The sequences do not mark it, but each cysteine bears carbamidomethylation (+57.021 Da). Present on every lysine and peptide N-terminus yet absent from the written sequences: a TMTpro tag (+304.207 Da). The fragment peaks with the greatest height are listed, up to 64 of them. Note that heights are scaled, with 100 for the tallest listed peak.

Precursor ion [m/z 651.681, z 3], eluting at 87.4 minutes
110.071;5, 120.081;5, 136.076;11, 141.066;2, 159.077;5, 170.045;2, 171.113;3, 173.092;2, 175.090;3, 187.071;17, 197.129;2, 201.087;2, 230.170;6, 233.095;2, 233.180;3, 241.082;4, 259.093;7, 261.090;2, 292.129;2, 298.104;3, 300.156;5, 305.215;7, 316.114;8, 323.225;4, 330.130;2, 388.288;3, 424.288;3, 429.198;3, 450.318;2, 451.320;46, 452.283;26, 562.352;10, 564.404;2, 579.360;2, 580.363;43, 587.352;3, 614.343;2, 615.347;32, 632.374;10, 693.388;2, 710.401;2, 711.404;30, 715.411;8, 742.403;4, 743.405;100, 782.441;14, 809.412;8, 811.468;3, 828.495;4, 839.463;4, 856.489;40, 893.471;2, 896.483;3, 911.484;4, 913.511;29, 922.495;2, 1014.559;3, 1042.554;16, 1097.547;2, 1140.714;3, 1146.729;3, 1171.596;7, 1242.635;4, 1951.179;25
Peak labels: 743.405 (b3), 451.320 (y1), 580.363 (y2), 856.489 (b4), 615.347 (b2), 711.404 (y3), 913.511 (b5), 452.283 (b1), 187.071 (int GE), 1042.554 (b6), 782.441 (y4), 136.076 (Y immonium), 562.352 (y2-H2O), 715.411 (a3), 316.114 (int GEE), 305.215 (intact tag), 1171.596 (b7), 259.093 (int EE), 120.081 (F immonium), 159.077 (int GE-CO), 300.156 (int LGE), 828.495 (a4), 839.463 (b4-NH3), 241.082 (int EE-H2O), 1242.635 (b8), 911.484 (y5), 424.288 (a1), 587.352 (a2), 298.104 (int GEE-H2O), 171.113 (int LG), 1014.559 (a6), 896.483 (b5-NH3), 429.198 (int LGEE), 201.087 (int EA), 233.095 (int ME-CO), 1097.547 (y7), 261.090 (int ME), 292.129 (int YQ), 693.388 (y3-H2O), 173.092 (int EA-CO), 330.130 (int EEA), 893.471 (y5-H2O)
Call: FYQLGEEAMEK
Assignment confidence: 99%
PTMs: only the fixed ones | Chemical formula: C76[13C]14H139N15[15N]4O26S | Bonds covered: 10 of 10 | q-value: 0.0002 | Source protein: Potassium voltage-gated channel subfamily A member 3 (Kcna3, P15384) | Order not shown by the fragments: none

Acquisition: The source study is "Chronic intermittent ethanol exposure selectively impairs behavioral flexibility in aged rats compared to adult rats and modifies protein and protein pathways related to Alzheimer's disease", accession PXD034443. The biological source of the sample is Rattus norvegicus. Sample conditions: material: hippocampus; time: young adult (8 weeks old at start); tmt mix: ethanol gavage and water gavage rats; fraction: 2. enzyme=trypsin. The mass spectrometer was Q Exactive HF.